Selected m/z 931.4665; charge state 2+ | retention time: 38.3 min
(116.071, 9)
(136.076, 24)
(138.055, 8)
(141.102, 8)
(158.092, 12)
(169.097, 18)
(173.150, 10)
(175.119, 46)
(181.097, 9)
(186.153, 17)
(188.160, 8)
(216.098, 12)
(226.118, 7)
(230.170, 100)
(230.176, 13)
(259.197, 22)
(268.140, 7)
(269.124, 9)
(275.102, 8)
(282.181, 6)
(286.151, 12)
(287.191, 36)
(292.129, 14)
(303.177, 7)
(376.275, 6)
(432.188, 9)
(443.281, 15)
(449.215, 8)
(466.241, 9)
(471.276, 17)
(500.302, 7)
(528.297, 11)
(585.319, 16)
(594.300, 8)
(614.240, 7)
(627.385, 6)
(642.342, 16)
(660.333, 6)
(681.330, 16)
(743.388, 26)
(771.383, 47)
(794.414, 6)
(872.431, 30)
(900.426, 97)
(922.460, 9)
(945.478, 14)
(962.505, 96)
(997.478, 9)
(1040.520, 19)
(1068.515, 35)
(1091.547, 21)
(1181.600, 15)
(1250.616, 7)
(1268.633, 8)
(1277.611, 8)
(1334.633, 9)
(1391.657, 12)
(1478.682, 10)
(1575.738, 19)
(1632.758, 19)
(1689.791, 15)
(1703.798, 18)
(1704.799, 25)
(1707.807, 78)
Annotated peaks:
y1	175.119
y2	303.177
y3	466.241
y4	594.300
y5	681.330
y6	794.414
y8	962.505
y9	1091.547
y11	1277.611
y12	1334.633
y13	1391.657
y14	1478.682
y15	1575.738
b1	287.191
b3	471.276
b4	528.297
b5	585.319
b6	642.342
b7	771.383
b8	900.426
b9	997.478
b10	1068.515
b11	1181.600
b12	1268.633
y1-NH3	158.092
y2-NH3	286.151
y3-NH3	449.215
y8-NH3	945.478
b12-H2O	1250.616
a1	259.197
a3	443.281
a4	500.302
a7	743.388
a8	872.431
a10	1040.520
p-H2O++	922.460
int(PA-CO)	141.102
int(PA)	169.097
int(SQ)	216.098
int(PAL)	282.181
int(QY)	292.129
int(PALSQY)	660.333
imm Y	136.076
cleaved tag	230.170
Top hit: [+229.1629]-GPSGGGEEPALSQYQR
Match probability: 99%
PTMs: a TMT 6/10/11-plex tag on the N-terminus
From protein: Nuclear pore complex protein Nup88 (NUP88, Q99567)
Residues: 85-100
Measured neutral mass: 1860.918 Da

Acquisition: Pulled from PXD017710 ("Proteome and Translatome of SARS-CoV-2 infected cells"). Sample origin: Homo sapiens. Recorded for this sample: run type: fraction series; material: cells; fraction: 2. Digestion enzyme: trypsin. Fragmentation by HCD; spectra measured on Q Exactive HF.